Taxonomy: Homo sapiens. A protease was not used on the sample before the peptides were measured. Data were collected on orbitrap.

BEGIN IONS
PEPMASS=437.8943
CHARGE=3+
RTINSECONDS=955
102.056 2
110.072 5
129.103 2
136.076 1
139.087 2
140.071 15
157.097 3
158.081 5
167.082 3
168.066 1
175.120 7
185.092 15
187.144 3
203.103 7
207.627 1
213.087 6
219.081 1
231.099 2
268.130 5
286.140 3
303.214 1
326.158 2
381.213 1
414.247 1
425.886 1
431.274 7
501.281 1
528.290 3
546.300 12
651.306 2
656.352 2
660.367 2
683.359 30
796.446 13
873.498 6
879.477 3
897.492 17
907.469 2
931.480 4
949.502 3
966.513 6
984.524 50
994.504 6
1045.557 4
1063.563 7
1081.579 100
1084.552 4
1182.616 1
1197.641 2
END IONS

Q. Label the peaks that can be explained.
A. {"y1 +R": 175.120, "y2 +K": 303.214, "y3 +Q": 431.274, "y4 +D": 546.300, "y5 +H": 683.359, "y6 +L": 796.446, "y7 +T": 897.492, "y8 +S": 984.524, "y9 +P": 1081.579, "y10 +T": 1182.616, "b2 +ET": 231.099, "y3-NH3": 414.247, "y3-NH3²⁺": 207.627, "y4-H2O": 528.290, "y7-H2O": 879.477, "y8-H2O": 966.513, "y9-H2O": 1063.563, "b2-H2O": 213.087, "a1": 102.056, "a2": 203.103, "int(PS-CO)": 157.097, "int(PS-H2O)": 167.082, "int(PS)": 185.092, "int(TPS-H2O)": 268.130, "int(TPS)": 286.140, "immonium H": 110.072}

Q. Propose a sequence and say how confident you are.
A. ETPSTLHDQKR
Probability: 0.99